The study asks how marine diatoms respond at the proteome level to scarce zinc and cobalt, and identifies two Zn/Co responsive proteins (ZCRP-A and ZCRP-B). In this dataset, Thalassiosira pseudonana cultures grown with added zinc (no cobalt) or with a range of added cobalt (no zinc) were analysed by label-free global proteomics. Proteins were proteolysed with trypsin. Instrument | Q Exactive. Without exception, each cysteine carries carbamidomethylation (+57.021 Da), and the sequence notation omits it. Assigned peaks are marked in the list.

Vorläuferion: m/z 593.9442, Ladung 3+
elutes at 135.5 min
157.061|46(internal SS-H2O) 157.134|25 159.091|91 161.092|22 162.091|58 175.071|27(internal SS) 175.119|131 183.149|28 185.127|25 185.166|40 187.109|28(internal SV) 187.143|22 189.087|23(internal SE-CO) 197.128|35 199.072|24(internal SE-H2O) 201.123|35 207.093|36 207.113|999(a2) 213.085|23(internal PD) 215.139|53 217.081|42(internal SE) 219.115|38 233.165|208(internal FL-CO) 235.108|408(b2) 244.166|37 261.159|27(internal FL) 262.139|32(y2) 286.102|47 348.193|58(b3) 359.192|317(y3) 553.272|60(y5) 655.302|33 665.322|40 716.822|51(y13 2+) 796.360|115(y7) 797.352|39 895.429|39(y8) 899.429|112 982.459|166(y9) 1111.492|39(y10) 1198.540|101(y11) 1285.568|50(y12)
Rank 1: SFLFSSESVNEGHPDK
Match confidence: confident
Monoisotopic mass: 1778.8111 Da | Mass error: -0.2 ppm | Share of listed intensity explained: 75% | Bond coverage: 11 of 15 | Precursor neutral mass: 1778.811 Da | Residues the ladder does not order: S1-F2, N10-E11, G12-H13, D15-K16